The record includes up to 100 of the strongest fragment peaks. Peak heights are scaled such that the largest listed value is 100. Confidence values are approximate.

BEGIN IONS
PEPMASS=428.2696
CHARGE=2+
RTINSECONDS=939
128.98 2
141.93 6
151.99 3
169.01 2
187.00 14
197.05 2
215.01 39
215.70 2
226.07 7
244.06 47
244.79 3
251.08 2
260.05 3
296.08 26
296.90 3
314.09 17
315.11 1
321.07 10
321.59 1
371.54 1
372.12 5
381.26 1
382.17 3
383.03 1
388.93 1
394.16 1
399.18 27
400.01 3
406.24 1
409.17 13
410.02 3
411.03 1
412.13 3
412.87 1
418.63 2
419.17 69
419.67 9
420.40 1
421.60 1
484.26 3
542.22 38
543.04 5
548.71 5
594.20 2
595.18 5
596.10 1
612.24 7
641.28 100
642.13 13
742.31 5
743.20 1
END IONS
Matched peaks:
y5: 542.22
y7 +SL: 742.31
b3 +ISL: 314.09
b6 +PLA: 595.18
y2-NH3: 244.06
b3-H2O: 296.08
p-H2O²⁺: 419.17
y5 isotope: 543.04
b6 isotope: 596.10
y7 isotope: 743.20
Best match: ISLPLANK
Confidence: 0.55
Competing matches: other (0.45)

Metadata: The sample was sourced from Homo sapiens. Proteins were cut into peptides with trypsin. Instrument = LTQ Orbitrap Velos. MS2 resolution: low (0.5 m/z tolerance).